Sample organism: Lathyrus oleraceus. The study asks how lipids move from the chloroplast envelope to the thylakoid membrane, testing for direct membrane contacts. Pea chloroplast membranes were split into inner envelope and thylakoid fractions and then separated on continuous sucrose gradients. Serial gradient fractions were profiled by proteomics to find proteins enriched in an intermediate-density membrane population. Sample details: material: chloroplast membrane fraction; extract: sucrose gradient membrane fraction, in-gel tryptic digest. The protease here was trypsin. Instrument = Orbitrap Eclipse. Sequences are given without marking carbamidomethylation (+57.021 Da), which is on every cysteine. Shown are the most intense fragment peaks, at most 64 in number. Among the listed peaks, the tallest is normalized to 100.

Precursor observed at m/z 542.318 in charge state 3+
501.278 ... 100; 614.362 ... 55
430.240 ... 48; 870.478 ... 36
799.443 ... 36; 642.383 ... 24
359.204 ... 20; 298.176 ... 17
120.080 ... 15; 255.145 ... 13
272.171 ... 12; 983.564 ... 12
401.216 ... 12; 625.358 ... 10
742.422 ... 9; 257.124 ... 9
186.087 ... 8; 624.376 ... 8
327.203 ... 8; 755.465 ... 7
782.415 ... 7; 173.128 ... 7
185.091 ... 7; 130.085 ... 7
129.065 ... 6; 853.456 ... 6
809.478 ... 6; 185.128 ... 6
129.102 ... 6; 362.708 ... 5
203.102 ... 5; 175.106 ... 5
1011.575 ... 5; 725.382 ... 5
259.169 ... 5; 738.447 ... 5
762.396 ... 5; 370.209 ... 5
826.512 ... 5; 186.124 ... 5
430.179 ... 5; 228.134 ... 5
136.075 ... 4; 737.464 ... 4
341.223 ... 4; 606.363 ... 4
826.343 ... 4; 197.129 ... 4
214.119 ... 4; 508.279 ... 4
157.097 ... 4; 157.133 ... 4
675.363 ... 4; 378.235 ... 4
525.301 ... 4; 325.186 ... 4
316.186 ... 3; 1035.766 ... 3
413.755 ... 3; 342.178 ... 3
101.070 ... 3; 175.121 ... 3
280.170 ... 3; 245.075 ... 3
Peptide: TTLLNVLAGQLAASPR - 0.99
Mods: none
Matched intensity: 81%
Residues the ladder does not order: L4-V6
Interpreted peaks:
* 175.121 = y1 +R
* 272.171 = y2 +P
* 359.204 = y3 +S
* 430.240 = y4 +A
* 501.278 = y5 +A
* 614.362 = y6 +L
* 742.422 = y7 +Q
* 799.443 = y8 +G
* 870.478 = y9 +A
* 983.564 = y10 +L
* 203.102 = b2 +TT
* 316.186 = b3 +L
* 642.383 = b6 +LNV
* 755.465 = b7 +L
* 1011.575 = b10 +AGQ
* 255.145 = y2-NH3
* 342.178 = y3-NH3
* 362.708 = y7-H2O²⁺
* 782.415 = y8-NH3
* 853.456 = y9-NH3
* 185.091 = b2-H2O
* 298.176 = b3-H2O
* 525.301 = b5-H2O
* 624.376 = b6-H2O
* 625.358 = b6-NH3
* 738.447 = b7-NH3
* 809.478 = b8-NH3
* 175.106 = a2
* 129.065 = internal-AG
* 157.133 = internal-LA-CO
* 185.128 = internal-LA
* 186.087 = internal-GQ
* 186.124 = internal-NV-CO
* 214.119 = internal-NV
* 228.134 = internal-LN
* 257.124 = internal-AGQ
* 327.203 = internal-LNV
* 370.209 = internal-LAGQ
* 101.070 = imm. Q